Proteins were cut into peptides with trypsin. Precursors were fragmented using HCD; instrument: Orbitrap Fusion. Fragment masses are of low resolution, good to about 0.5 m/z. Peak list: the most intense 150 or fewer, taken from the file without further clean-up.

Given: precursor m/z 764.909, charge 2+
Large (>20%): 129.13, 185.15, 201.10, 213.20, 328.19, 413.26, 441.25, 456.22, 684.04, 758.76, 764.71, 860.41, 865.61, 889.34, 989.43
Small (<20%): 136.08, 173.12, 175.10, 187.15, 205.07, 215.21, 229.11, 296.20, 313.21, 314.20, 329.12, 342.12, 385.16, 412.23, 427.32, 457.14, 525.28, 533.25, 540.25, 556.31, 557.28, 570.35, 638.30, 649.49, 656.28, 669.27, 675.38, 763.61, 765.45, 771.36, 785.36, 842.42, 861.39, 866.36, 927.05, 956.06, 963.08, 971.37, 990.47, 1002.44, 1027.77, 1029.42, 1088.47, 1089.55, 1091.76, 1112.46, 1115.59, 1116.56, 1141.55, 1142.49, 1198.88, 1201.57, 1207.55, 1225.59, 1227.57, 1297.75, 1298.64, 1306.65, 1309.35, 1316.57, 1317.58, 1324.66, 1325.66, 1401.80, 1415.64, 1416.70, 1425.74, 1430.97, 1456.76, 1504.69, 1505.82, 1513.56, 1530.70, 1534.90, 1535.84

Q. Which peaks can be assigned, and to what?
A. 328.19 -> b3+ | 185.15 -> a2+ | 860.41 -> y8+ | 213.20 -> b2+ | 413.26 -> a4+ | 441.25 -> b4+ | 989.43 -> y9+ | 861.39 -> y8+ M+1 | 1088.47 -> y10+ | 205.07 -> y2+ | 1316.57 -> y12+ | 533.25 -> y5+ | 842.42 -> y8-H2O+ | 990.47 -> y9+ M+1 | 540.25 -> b5+ | 1089.55 -> y10+ M+1 | 187.15 -> y2-H2O+ | 1317.58 -> y12+ M+1 | 1225.59 -> b11+ | 669.27 -> b6+ | 1207.55 -> b11-H2O+ | 1201.57 -> y11+ | 1324.66 -> b12+ | 1306.65 -> b12-H2O+ | 1325.66 -> b12+ M+1

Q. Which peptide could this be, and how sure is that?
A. LVDIVEPTEKTVDA (confidence 99%)

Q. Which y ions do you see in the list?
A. y2, y5, y8, y9, y10, y11 and y12.

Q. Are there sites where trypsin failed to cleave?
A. The count is 1, after K10.

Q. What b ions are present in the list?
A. b2, b3, b4, b5, b6, b11 and b12.

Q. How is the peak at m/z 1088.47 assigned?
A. The peak at m/z 1088.47 is assigned to y10+, which represents the last 10 residues (VEPTEKTVDA), charge 1+.